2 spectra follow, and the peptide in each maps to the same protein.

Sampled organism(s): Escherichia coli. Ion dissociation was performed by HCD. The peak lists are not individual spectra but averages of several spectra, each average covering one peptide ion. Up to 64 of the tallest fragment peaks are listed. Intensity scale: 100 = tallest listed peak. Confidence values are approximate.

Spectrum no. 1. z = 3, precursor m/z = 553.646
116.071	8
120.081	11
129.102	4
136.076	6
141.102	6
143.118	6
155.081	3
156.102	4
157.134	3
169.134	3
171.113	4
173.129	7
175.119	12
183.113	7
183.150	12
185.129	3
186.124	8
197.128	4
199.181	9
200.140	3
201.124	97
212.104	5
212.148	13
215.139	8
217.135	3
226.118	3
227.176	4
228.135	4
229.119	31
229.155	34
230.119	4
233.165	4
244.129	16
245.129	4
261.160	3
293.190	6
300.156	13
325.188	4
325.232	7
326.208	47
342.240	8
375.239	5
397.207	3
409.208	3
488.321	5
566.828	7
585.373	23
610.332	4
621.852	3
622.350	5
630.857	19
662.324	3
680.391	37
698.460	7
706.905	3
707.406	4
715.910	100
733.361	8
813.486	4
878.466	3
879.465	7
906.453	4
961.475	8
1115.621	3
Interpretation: DLAVQYRDIPLLSR
Confidence in the match: almost certain, 99%
Fragment matches:
y12^2+: 715.910
a2: 201.124
y11^2+: 680.391
b2: 229.119
y5: 585.373
y10^2+: 630.857
b3: 300.156
y1: 175.119
int(LL-CO): 199.181
b8: 961.475
y6: 698.460
y9^2+: 566.828
int(AV-CO): 143.118
y5^2+: 293.190
Imm-Y: 136.076
y3: 375.239
y10-NH3^2+: 622.350
y4: 488.321
int(AV): 171.113
int(VQ): 228.135
int(LL): 227.176
y7: 813.486
b2 isotope: 230.119
y12-H2O^2+ isotope: 707.406
int(VQ-CO): 200.140
y12-H2O^2+: 706.905
y10-H2O^2+: 621.852
y9-NH3: 1115.621
int(LA-CO): 157.134
int(LA): 185.129

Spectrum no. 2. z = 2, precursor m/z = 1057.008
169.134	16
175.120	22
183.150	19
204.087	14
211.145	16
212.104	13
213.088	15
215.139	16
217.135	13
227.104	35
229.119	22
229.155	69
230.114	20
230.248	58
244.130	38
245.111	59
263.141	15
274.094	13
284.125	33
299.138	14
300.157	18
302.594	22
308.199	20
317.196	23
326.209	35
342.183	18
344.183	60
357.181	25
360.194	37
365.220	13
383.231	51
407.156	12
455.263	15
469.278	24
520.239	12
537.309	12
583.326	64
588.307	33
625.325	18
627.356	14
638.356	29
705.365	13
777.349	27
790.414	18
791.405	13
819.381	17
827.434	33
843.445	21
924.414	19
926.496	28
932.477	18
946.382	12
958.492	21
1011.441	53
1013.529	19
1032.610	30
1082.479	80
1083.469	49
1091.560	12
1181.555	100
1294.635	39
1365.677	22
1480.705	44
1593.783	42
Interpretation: DAIGYLDAIVASFSEEDAAR
Confidence in the match: almost certain, 99%
Fragment matches:
y11: 1181.555
y10: 1082.479
y9: 1011.441
y10 isotope: 1083.469
y14: 1480.705
y15: 1593.783
y12: 1294.635
y7: 777.349
b4: 357.181
y3: 317.196
y1: 175.120
y13: 1365.677
y8: 924.414
b10-H2O: 1013.529
b9: 932.477
b3: 300.157
b8: 819.381
a8: 791.405
b5: 520.239

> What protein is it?
Adenylosuccinate lyase (purB, P0AB89).

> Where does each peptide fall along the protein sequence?
DAIGYLDAIVASFSEEDAAR (62-81), DLAVQYRDIPLLSR (156-169).

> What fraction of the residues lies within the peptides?
Coverage = 34/456 residues = 7%.